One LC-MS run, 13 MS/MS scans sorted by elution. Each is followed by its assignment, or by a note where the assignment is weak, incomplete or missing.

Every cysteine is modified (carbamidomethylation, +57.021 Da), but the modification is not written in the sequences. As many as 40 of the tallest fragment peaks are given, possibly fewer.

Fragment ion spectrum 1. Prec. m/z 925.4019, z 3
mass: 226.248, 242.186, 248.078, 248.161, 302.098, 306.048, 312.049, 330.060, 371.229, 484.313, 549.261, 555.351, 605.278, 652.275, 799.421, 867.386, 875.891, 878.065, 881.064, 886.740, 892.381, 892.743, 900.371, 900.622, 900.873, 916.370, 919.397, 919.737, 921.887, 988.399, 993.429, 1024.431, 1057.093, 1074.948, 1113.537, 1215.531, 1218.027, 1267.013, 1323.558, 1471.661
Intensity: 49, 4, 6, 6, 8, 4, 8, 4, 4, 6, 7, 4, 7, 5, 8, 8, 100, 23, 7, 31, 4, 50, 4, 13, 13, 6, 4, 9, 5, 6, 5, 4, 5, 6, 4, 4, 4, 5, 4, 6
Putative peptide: KLEIAEDGQEENDGEEGSKAETS[+79.9663]TK (0.35); KLEIAEDGQEENDGEEGS[+79.9663]KAETSTK (0.35); KLEIAEDGQEENDGEEGSKAET[+79.9663]STK (0.15)
The site of the modification is ambiguous.
Protein: Methionine aminopeptidase 2B (MAP2B, Q56Y85) | Protein's organism: Arabidopsis thaliana
Assigned peaks, taking the likeliest candidate: 242.186 -> b2, 248.161 -> y2, 302.098 -> EDG internal, 371.229 -> b3, 484.313 -> b4, 555.351 -> b5, 652.275 -> y12 2+, 799.421 -> b7, 892.743 -> precursor-H3PO4 3+, 919.397 -> precursor-H2O 3+, 919.737 -> precursor-NH3 3+, 988.399 -> y18 2+, 1113.537 -> b10, 1218.027 -> y23-H3PO4 2+, 1267.013 -> y23 2+, 1323.558 -> y24 2+, 1471.661 -> b13

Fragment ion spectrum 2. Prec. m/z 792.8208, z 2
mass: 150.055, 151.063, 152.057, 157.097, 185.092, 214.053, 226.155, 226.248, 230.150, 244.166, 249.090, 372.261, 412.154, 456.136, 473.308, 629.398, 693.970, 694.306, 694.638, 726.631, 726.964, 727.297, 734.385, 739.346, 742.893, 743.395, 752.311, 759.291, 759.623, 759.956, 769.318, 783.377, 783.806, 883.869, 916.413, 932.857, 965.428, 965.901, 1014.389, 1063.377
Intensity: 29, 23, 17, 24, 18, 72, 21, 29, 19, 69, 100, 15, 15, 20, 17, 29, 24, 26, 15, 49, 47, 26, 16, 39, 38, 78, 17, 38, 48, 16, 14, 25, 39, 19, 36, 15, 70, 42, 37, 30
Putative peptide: QNDDM[+15.9949]PEPSNYMK (0.60)
Assigned peaks: 456.136 -> b4-NH3, 739.346 -> y6, 783.806 -> precursor-H2O 2+, 965.428 -> y8

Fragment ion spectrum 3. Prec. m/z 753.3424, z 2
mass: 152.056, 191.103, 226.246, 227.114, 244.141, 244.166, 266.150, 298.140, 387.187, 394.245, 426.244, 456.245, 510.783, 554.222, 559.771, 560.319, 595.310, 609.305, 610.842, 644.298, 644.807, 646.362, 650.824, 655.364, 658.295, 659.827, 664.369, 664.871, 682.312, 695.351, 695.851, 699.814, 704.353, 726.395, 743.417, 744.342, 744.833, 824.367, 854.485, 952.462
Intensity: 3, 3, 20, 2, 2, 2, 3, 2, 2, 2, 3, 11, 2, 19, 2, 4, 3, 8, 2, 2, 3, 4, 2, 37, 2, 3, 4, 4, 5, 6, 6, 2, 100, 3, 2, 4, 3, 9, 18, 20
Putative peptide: SRLS[+79.9663]SAAAKPS[+79.9663]VTA (0.65); SRLSS[+79.9663]AAAKPS[+79.9663]VTA (0.30)
The site of the modification is ambiguous.
Assigned peaks, taking the likeliest candidate: 191.103 -> y2, 227.114 -> b2-NH3, 244.141 -> b2, 426.244 -> b4-H3PO4, 456.245 -> y5-H3PO4, 554.222 -> y5, 559.771 -> b11-H3PO4 2+, 609.305 -> b12-H3PO4 2+, 658.295 -> b12 2+, 659.827 -> b13-H3PO4 2+, 682.312 -> y6, 699.814 -> b13-H2O 2+, 704.353 -> precursor-H3PO4 2+, 726.395 -> b8-H3PO4, 744.342 -> precursor-H2O 2+, 744.833 -> precursor-NH3 2+, 824.367 -> b8, 854.485 -> b9-H3PO4, 952.462 -> b9

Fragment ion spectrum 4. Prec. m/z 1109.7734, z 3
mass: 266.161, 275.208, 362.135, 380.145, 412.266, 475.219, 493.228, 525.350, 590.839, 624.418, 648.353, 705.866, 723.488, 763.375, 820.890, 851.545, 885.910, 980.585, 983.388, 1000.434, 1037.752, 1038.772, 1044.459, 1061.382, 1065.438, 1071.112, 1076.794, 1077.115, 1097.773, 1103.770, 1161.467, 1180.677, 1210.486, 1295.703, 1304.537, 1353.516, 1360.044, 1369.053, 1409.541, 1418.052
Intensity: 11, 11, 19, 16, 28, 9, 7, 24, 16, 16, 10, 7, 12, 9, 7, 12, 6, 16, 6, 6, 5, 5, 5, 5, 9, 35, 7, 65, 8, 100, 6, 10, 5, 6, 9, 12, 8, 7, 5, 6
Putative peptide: ESYLEGDDHDS[+79.9663]DDEDDDDAEEQVVIHKK (0.99)
Molecular formula: C132H196N35O64P | Calculated mass: 3326.2896 Da | Order not fixed by the main ion series: E1-S2, G6-S11, D12-E14, A19-E20
Assigned peaks: 266.161 -> HK internal, 275.208 -> y2, 362.135 -> b3-H2O, 380.145 -> b3, 412.266 -> y3, 475.219 -> b4-H2O, 493.228 -> b4, 525.350 -> y4, 590.839 -> y10 2+, 624.418 -> y5, 648.353 -> y11 2+, 705.866 -> y12 2+, 723.488 -> y6, 763.375 -> y13 2+, 820.890 -> y14 2+, 851.545 -> y7, 980.585 -> y8, 983.388 -> y25 3+, 1000.434 -> y17 2+, 1037.752 -> y26 3+, 1077.115 -> precursor-H3PO4 3+, 1103.770 -> precursor-H2O 3+, 1180.677 -> y10, 1295.703 -> y11, 1304.537 -> y23-H3PO4 2+, 1353.516 -> y23 2+, 1369.053 -> y24-H3PO4 2+, 1409.541 -> b25-H3PO4 2+, 1418.052 -> y24 2+

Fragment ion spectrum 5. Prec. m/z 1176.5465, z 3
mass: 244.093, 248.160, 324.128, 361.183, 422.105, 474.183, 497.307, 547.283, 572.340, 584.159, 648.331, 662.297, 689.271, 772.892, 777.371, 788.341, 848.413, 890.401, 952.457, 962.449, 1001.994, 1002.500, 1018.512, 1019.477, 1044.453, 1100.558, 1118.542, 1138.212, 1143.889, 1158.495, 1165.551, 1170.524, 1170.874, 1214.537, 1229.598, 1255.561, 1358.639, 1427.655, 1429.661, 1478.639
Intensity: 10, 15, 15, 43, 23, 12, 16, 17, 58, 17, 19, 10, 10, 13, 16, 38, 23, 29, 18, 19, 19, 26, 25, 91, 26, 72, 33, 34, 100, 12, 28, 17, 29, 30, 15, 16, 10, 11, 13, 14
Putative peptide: KESSTEEVKPSASIATEEVS[+79.9663]EEPNTSEPQVTK (0.90)
Molecular formula: C143H236N37O64P | Calculated mass: 3526.6087 Da | Order not fixed by the main ion series: K1-E6, E7-V8, P10-A15, T16-E18, P23-E27, P28-V30, T31-K32
Assigned peaks: 248.160 -> y2, 572.340 -> y5, 662.297 -> b6, 772.892 -> b15 2+, 890.401 -> b8, 952.457 -> b18 2+, 1001.994 -> b19 2+, 1002.500 -> b19 2+ iso1, 1018.512 -> b9, 1100.558 -> y10, 1143.889 -> precursor-H3PO4 3+, 1165.551 -> b22-H3PO4 2+, 1170.874 -> precursor-NH3 3+, 1214.537 -> b22 2+, 1229.598 -> y11, 1255.561 -> y23 2+, 1358.639 -> y12, 1427.655 -> y13-H3PO4, 1429.661 -> b27-H3PO4 2+, 1478.639 -> b27 2+

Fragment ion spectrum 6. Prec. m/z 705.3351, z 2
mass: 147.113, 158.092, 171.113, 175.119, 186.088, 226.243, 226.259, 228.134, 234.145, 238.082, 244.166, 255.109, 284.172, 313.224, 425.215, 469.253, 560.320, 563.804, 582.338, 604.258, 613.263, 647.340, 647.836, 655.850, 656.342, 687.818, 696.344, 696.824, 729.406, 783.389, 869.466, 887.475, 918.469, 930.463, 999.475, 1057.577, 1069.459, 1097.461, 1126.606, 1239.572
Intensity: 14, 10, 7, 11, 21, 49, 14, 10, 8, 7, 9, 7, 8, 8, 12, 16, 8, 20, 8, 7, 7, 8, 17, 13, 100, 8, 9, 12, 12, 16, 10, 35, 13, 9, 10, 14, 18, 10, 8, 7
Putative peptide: GQS[+79.9663]GLGTFLGQHK (0.99)
Molecular formula: C58H93N18O21P | Calculated mass: 1408.6500 Da | Protein: Filaggrin-like protein (PARCL, Q9C7W1) | Protein's organism: Arabidopsis thaliana | Order not fixed by the main ion series: G1-Q2, G4-L5, G6-T7, G10-Q11
Assigned peaks: 147.113 -> y1, 158.092 -> a2, 171.113 -> GL internal, 186.088 -> b2, 228.134 -> GLG internal, 255.109 -> b3-H3PO4, 284.172 -> y2, 425.215 -> b5-H3PO4, 469.253 -> y4, 563.804 -> y11-H3PO4 2+, 582.338 -> y5, 656.342 -> precursor-H3PO4 2+, 696.824 -> precursor-NH3 2+, 729.406 -> y6, 869.466 -> y8-H2O, 887.475 -> y8, 1057.577 -> y10, 1126.606 -> y11-H3PO4

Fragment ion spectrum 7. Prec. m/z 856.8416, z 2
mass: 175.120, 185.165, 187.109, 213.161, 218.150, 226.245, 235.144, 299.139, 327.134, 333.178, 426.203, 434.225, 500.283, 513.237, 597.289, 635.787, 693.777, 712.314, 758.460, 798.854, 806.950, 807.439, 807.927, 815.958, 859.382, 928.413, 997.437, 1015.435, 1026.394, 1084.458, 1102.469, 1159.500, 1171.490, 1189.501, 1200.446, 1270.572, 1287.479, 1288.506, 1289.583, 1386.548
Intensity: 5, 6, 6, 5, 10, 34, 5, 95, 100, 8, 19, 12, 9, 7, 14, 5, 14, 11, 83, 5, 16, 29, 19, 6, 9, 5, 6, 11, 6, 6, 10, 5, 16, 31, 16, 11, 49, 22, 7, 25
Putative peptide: YYVSSSS[+79.9663]FDYTDAK (0.90); YYVSSS[+79.9663]SFDYTDAK (0.05)
The site of the modification is ambiguous.
Molecular formula: C74H102N15O30P | Calculated mass: 1711.6655 Da | Order not fixed by the main ion series: S5-S7, A13-K14
Assigned peaks, taking the likeliest candidate: 187.109 -> VS internal, 218.150 -> y2, 299.139 -> a2, 327.134 -> b2, 333.178 -> y3, 426.203 -> b3, 434.225 -> y4, 513.237 -> b4, 597.289 -> y5, 693.777 -> y12 2+, 712.314 -> y6, 859.382 -> y7, 928.413 -> y8-H3PO4, 1015.435 -> y9-H3PO4, 1102.469 -> y10-H3PO4, 1189.501 -> y11-H3PO4, 1200.446 -> y10, 1287.479 -> y11, 1386.548 -> y12

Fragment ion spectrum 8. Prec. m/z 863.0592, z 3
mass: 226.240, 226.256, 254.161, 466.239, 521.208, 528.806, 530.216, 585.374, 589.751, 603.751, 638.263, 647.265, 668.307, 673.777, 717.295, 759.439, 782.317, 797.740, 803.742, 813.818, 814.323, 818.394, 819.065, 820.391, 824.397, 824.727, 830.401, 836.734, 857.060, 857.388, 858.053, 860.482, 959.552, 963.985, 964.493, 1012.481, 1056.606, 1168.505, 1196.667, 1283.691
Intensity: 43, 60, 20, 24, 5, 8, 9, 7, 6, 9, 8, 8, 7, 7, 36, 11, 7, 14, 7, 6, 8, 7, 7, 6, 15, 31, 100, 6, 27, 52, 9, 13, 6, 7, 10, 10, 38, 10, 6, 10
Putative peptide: RPET[+79.9663]PSSSHFSAS[+79.9663]PVTSSSPLLR (0.60); RPET[+79.9663]PSSSHFS[+79.9663]ASPVTSSSPLLR (0.20); RPETPSSS[+79.9663]HFSAS[+79.9663]PVTSSSPLLR (0.05)
The site of the modification is ambiguous.
Assigned peaks, taking the likeliest candidate: 254.161 -> b2, 466.239 -> b4-H3PO4, 521.208 -> b9-H2O 2+, 528.806 -> y10 2+, 530.216 -> b9 2+, 585.374 -> y5, 603.751 -> b10 2+, 638.263 -> b11-H2O 2+, 647.265 -> b11 2+, 673.777 -> b12-H2O 2+, 717.295 -> b13-H3PO4 2+, 759.439 -> y7, 824.397 -> b8-H3PO4, 830.401 -> precursor-H3PO4 3+, 857.060 -> precursor-H2O 3+, 857.388 -> precursor-NH3 3+, 860.482 -> y8, 959.552 -> y9, 1012.481 -> y19 2+, 1056.606 -> y10, 1196.667 -> y12-H3PO4, 1283.691 -> y13-H3PO4

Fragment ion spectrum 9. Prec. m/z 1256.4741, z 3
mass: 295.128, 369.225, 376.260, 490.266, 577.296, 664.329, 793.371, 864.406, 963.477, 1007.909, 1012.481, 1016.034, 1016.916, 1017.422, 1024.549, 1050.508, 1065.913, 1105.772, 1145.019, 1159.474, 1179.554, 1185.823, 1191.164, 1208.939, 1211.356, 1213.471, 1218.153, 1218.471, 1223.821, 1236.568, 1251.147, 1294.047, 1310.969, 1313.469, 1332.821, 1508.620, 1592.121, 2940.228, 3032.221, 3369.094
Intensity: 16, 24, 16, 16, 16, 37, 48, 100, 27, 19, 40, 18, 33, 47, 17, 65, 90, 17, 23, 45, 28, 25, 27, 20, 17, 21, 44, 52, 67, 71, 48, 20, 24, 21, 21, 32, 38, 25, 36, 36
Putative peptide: GFS[+79.9663]DVS[+79.9663]GEENANREEEDETEM[+15.9949]GESVAESSSLDR (0.45); GFSDVS[+79.9663]GEENANREEEDET[+79.9663]EM[+15.9949]GESVAESSSLDR (0.25); GFS[+79.9663]DVSGEENANREEEDET[+79.9663]EM[+15.9949]GESVAESSSLDR (0.15)
The site of the modification is ambiguous.
Assigned peaks, taking the likeliest candidate: 490.266 -> y4, 577.296 -> y5, 664.329 -> y6, 793.371 -> y7, 864.406 -> y8, 963.477 -> y9, 1050.508 -> y10, 1179.554 -> y11, 1223.821 -> precursor-H3PO4 3+, 1236.568 -> y12, 2940.228 -> y26-H2O

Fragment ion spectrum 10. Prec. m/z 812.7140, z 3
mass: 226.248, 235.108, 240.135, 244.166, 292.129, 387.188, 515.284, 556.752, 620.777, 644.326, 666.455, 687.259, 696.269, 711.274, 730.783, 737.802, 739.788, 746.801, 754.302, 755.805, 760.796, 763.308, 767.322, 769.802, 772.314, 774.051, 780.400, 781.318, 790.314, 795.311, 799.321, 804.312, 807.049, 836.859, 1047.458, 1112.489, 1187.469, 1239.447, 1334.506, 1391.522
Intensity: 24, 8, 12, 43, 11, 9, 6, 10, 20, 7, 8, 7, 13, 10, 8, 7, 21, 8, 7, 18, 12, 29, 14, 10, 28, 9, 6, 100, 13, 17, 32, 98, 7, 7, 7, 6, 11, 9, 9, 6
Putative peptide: [-17.0265]-QLHQDHNQQQFSS[+79.9663]EPILVPK (0.55); [-17.0265]-QLHQDHNQQQFS[+79.9663]SEPILVPK (0.35)
The site of the modification is ambiguous.
Assigned peaks, taking the likeliest candidate: 244.166 -> y2, 556.752 -> b9 2+, 620.777 -> b10 2+, 666.455 -> y6, 807.049 -> precursor-NH3 3+, 836.859 -> b14-H3PO4 2+, 1047.458 -> b17 2+, 1112.489 -> b9

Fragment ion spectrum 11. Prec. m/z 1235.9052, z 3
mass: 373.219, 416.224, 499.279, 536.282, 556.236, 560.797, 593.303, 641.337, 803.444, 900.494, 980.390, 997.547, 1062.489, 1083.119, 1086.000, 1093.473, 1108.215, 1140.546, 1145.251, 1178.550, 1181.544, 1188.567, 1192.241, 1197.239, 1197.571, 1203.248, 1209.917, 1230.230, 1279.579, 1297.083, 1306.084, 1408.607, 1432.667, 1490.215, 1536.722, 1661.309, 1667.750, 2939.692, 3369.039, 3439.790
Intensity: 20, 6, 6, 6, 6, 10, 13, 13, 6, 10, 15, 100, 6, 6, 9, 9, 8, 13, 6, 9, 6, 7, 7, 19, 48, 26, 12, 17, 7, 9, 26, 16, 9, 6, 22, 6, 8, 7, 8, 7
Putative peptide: [+42.0106]-MNPSEQNHLSVEKPSQTSSGPYTS[+79.9663]PPPIGYPTR (0.85)
Molecular formula: C157H242N43O57PS | Calculated mass: 3704.6818 Da | Order not fixed by the main ion series: M1-H8, S10-V11, P14-S19, G20-S24, P27-I28, P31-R33
Assigned peaks: 373.219 -> y3, 499.279 -> y9 2+, 536.282 -> y4, 556.236 -> PSEQN internal, 593.303 -> y5, 803.444 -> y7, 900.494 -> y8, 980.390 -> b8, 997.547 -> y9, 1062.489 -> b19 2+, 1093.473 -> b9, 1140.546 -> y21-H2O 2+, 1203.248 -> precursor-H3PO4 3+, 1230.230 -> precursor-NH3 3+, 1279.579 -> b11, 1306.084 -> b24-H3PO4 2+, 1408.607 -> b12, 1536.722 -> b13

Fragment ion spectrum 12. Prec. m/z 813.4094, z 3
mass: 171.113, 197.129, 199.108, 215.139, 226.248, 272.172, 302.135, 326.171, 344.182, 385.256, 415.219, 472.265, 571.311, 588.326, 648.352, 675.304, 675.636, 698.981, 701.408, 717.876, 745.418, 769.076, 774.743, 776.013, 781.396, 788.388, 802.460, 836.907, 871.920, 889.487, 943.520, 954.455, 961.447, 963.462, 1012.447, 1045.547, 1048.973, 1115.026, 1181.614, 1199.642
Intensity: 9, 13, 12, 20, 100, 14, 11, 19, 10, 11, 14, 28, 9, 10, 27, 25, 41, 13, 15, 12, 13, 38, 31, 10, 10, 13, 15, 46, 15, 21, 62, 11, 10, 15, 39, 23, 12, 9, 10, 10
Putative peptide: RVNFALTSSS[+79.9663]PGPTPTSSSVLPR (0.60); RVNFALTSS[+79.9663]SPGPTPTSSSVLPR (0.25)
The site of the modification is ambiguous.
Assigned peaks, taking the likeliest candidate: 272.172 -> y2, 385.256 -> y3, 415.219 -> y8-NH3 2+, 472.265 -> y9 2+, 571.311 -> y11 2+, 588.326 -> b5, 648.352 -> y13 2+, 701.408 -> b6, 745.418 -> y7, 802.460 -> b7, 889.487 -> b8, 943.520 -> y9, 1045.547 -> b10-H3PO4, 1181.614 -> y12-NH3

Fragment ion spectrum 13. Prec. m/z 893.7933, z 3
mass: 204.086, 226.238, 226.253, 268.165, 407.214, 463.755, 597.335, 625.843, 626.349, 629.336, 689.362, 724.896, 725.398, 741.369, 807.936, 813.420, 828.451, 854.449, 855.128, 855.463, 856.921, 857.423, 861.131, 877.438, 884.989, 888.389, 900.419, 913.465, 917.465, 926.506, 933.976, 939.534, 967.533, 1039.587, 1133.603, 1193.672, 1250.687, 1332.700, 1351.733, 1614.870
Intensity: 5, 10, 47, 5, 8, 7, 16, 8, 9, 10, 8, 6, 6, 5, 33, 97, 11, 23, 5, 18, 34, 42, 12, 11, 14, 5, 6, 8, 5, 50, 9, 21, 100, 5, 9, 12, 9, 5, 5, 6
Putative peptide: RPSANGTGILPS[+79.9663]PTGPGILPSPAQGTR (0.45); RPSANGTGLLPS[+79.9663]PTGPGILPSPAQGTR (0.45)
Leucine and isoleucine cannot be told apart here.
Assigned peaks, taking the likeliest candidate: 268.165 -> PGI internal, 407.214 -> y8 2+, 463.755 -> y9 2+, 597.335 -> y12 2+, 625.843 -> y13 2+, 626.349 -> y13 2+ iso1, 629.336 -> y6, 724.896 -> y15 2+, 725.398 -> y15 2+ iso1, 741.369 -> b8, 807.936 -> y17-H3PO4 2+, 813.420 -> y8, 828.451 -> b18-H3PO4 2+, 854.449 -> b9, 856.921 -> y17 2+, 857.423 -> y17 2+ iso1, 861.131 -> precursor-H3PO4 3+, 877.438 -> b18 2+, 884.989 -> b19-H3PO4 2+, 913.465 -> y18 2+, 926.506 -> y9, 933.976 -> b19 2+, 939.534 -> a10, 967.533 -> b10, 1039.587 -> y10, 1133.603 -> b12-H3PO4, 1193.672 -> y12, 1250.687 -> y13, 1351.733 -> y14, 1614.870 -> y17-H3PO4

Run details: Sample origin: Arabidopsis thaliana. Conditions of this sample: strain: Col-0; genotype: wild type; material: root; treatment: abscisic acid (ABA); dose: 50 µM; time: 0 min; extract: phosphopeptide enrichment (HAMMOC). Enzyme: trypsin. Fragmentation by HCD; spectra measured on Q Exactive.